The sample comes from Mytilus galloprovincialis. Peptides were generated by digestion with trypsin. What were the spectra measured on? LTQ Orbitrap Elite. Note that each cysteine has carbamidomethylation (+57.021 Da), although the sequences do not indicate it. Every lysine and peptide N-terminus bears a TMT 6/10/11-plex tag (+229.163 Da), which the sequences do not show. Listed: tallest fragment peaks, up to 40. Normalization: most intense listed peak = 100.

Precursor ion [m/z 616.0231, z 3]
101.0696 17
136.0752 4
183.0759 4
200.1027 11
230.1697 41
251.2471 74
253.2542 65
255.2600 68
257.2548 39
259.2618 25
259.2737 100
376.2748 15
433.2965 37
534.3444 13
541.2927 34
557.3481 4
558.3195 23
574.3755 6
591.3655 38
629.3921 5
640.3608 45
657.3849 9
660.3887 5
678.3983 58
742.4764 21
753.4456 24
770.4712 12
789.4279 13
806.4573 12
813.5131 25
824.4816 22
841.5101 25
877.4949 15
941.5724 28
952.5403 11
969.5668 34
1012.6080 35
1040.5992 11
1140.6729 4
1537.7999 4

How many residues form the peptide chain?
Residue count: 14.

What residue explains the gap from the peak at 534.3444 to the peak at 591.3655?
The gap amounts to 57.0211; the matching residue is glycine (G) at residue mass 57.0215.

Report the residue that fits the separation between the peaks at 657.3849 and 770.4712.
Gap of 113.0863 observed, consistent with residue mass 113.0841 for leucine or isoleucine (L/I).

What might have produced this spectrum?
GRDVIAQAQSGTGK, high

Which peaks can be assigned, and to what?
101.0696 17 imm(Q)
136.0752 4 ?
183.0759 4 ?
200.1027 11 internal-AQ
230.1697 41 intact tag
251.2471 74 ?
253.2542 65 ?
255.2600 68 ?
257.2548 39 ?
259.2618 25 ?
259.2737 100 ?
376.2748 15 y(1)
433.2965 37 y(2)
534.3444 13 y(3)
541.2927 34 b(3)-NH3
557.3481 4 ?
558.3195 23 b(3)
574.3755 6 ?
591.3655 38 y(4)
629.3921 5 a(4)
640.3608 45 b(4)-NH3
657.3849 9 b(4)
660.3887 5 y(5)-H2O
678.3983 58 y(5)
742.4764 21 a(5)
753.4456 24 b(5)-NH3
770.4712 12 b(5)
789.4279 13 y(6)-NH3
806.4573 12 y(6)
813.5131 25 a(6)
824.4816 22 b(6)-NH3
841.5101 25 b(6)
877.4949 15 y(7)
941.5724 28 a(7)
952.5403 11 b(7)-NH3
969.5668 34 b(7)
1012.6080 35 a(8)
1040.5992 11 b(8)
1140.6729 4 ?
1537.7999 4 ?

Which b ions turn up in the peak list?
b3, b4, b5, b6, b7 and b8.